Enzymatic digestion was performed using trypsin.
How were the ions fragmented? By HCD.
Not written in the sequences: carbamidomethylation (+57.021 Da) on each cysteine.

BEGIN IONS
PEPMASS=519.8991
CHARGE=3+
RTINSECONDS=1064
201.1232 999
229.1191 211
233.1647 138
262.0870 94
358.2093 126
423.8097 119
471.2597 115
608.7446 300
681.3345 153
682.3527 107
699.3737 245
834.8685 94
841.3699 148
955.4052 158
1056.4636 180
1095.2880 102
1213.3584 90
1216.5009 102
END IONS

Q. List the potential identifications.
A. DIICTNCEGHGGPK (0.99)

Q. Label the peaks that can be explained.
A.
y4: 358.2093
y7: 681.3345
y8: 841.3699
y9: 955.4052
y10: 1056.4636
y11: 1216.5009
y11++: 608.7446
b2: 229.1191
a2: 201.1232
int. CT: 262.0870